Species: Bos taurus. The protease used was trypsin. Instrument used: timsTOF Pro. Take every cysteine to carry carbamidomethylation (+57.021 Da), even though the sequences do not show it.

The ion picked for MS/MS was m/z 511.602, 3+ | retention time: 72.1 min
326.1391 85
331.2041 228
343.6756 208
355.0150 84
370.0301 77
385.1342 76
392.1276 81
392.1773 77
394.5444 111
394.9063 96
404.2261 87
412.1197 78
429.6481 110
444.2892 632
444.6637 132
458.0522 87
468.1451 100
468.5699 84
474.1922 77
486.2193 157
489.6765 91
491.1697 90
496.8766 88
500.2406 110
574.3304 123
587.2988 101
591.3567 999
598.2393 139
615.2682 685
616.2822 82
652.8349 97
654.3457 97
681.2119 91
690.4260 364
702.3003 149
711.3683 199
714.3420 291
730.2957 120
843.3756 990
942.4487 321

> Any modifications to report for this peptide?
No, none to report.

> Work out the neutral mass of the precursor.
(m/z − 1.00728) × 3 = 1531.784 Da.

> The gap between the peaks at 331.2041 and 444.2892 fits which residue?
The residue matching the gap of 113.0851 is leucine or isoleucine (L/I), residue mass 113.0841.

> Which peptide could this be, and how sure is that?
LDDRDVEVFLGVR (99%)

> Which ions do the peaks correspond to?
331.2041 → y3+
444.2892 → y4+
500.2406 → b4+
574.3304 → y5-NH3+
591.3567 → y5+
598.2393 → b5-NH3+
615.2682 → b5+
652.8349 → y11++
690.4260 → y6+
714.3420 → b6+
843.3756 → b7+
942.4487 → b8+

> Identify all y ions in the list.
y3, y4, y5, y6 and y11.

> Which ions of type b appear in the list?
b4, b5, b6, b7 and b8.